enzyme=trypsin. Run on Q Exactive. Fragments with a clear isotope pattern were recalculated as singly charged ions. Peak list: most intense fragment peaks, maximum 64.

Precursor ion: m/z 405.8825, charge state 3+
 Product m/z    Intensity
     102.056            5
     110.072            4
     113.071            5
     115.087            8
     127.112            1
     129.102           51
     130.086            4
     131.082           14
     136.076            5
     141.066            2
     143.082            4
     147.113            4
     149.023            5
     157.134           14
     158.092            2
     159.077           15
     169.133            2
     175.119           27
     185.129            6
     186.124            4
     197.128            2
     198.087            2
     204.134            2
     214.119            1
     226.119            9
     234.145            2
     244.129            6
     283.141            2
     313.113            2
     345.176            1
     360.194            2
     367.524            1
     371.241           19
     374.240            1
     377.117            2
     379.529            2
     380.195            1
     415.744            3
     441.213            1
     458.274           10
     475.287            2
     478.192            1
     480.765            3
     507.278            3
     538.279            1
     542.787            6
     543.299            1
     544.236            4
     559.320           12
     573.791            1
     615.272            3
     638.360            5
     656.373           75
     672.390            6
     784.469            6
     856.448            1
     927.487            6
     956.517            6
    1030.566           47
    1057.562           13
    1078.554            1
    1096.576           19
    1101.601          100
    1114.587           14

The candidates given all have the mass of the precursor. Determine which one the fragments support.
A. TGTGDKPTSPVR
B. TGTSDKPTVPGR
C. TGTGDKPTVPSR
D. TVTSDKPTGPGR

A, sequence TGTGDKPTSPVR.

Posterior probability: 99%
Ion assignments:
| m/z | ion |
|---|---|
| 131.082 | a(2) |
| 141.066 | b(2)-H2O |
| 158.092 | y(1)-NH3 |
| 159.077 | b(2) |
| 169.133 | int PV-CO |
| 175.119 | y(1) |
| 186.124 | y(3)^2 |
| 197.128 | int PV |
| 244.129 | int DK |
| 371.241 | y(3) |
| 458.274 | y(4) |
| 559.320 | y(5) |
| 638.360 | y(6)-H2O |
| 656.373 | y(6) |
| 784.469 | y(7) |
| 956.517 | y(9) |
| 1057.562 | y(10) |
| 1096.576 | y(11)-H2O |
| 1114.587 | y(11) |